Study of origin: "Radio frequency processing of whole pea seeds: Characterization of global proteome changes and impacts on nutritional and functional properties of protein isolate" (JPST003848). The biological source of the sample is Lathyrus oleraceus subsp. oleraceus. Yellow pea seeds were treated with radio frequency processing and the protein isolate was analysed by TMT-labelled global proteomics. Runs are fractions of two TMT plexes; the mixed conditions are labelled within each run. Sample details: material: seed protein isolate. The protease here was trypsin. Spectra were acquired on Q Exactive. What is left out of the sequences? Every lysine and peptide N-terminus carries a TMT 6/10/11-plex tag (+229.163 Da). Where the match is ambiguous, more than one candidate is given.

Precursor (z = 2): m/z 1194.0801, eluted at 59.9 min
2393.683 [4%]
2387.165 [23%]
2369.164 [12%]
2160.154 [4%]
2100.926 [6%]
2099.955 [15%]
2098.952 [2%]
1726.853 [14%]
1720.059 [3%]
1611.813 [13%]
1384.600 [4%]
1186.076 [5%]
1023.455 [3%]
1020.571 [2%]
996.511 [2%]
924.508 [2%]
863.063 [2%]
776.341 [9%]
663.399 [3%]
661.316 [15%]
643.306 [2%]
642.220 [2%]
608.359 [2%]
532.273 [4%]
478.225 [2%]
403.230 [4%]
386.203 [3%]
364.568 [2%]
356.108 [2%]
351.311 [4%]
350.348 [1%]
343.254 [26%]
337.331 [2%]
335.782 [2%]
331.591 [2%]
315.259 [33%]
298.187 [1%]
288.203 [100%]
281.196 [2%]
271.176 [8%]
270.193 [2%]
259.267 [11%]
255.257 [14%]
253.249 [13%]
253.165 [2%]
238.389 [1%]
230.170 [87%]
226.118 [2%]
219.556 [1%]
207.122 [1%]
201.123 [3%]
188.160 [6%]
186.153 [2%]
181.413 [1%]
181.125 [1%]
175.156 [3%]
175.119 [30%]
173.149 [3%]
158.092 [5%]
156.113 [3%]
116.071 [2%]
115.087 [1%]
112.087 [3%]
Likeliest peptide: IPAGTTSYLVNQDDEEDLR with a sodium ion in place of a proton (+21.982 Da); the site is not settled (confidence 20%) / LPAGTTSYLVNQDDEEDLR with a sodium ion in place of a proton (+21.982 Da); the site is not settled (confidence 20%)
The sequence fits with Ile and with Leu.
Precursor neutral mass: 2386.146 Da
Annotated peaks for the leading candidate: 112.087 [immonium R-NH3] | 158.092 [y1-NH3] | 175.119 [y1] | 226.118 [int. PAG] | 230.170 [whole tag] | 270.193 [y2-H2O] | 271.176 [y2-NH3] | 288.203 [y2] | 315.259 [a1] | 343.254 [b1] | 386.203 [y3-NH3] | 403.230 [y3] | 532.273 [y4] | 643.306 [y5-H2O] | 661.316 [y5] | 776.341 [y6] | 1611.813 [b13] | 1726.853 [b14] | 2099.955 [b17] | 2387.165 [precursor]